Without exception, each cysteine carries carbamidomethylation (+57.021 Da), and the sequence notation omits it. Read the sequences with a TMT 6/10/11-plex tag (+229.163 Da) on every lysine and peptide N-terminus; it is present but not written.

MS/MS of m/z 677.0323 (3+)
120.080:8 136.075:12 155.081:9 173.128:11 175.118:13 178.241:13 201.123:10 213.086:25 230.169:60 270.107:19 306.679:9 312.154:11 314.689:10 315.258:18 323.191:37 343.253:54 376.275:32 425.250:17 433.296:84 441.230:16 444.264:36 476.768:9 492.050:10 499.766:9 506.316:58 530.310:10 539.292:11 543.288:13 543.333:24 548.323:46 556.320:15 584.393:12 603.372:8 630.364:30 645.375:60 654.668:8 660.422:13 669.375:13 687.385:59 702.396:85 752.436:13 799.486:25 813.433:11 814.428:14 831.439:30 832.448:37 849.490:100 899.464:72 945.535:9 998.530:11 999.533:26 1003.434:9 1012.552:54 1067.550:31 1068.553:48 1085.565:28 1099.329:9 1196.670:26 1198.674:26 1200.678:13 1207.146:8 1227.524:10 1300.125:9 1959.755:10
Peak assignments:
- int GP, 155.08
- int SI-CO, 173.13
- int SI, 201.12
- int PD, 213.09
- cleaved tag, 230.17
- int GPD, 270.11
- int PDV, 312.15
- y_4++, 323.19
- y_1, 376.28
- y_2, 433.30
- b_2, 444.26
- y_3-H2O, 530.31
- b_3, 543.33
- y_3, 548.32
- b_4, 630.36
- y_4, 645.38
- b_5-H2O, 669.38
- b_5, 687.39
- y_5, 702.40
- y_6-H2O, 813.43
- y_6, 831.44
- b_7, 899.46
- b_8, 998.53
- b_9-H2O, 1067.55
- b_9, 1085.57
Candidates, best first:
  VDVSGPDVSIEGPDGK: 99%
Molecular formula: C82[13C]8H147N19[15N]2O31 | Monoisotopic mass: 2028.0781 Da | Backbone bonds with an ion: 13 of 15 | Residues whose order the peaks leave open: V1-D2, P6-D7

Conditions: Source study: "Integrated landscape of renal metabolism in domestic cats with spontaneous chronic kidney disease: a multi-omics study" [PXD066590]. Sample origin: Felis catus. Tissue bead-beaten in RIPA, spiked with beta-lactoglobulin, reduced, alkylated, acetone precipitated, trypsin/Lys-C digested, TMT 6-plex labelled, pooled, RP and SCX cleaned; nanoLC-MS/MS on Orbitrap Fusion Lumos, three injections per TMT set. The sample: material: kidney cortex. The proteins underwent trypsin digestion. Analysis was carried out on Orbitrap Fusion Lumos.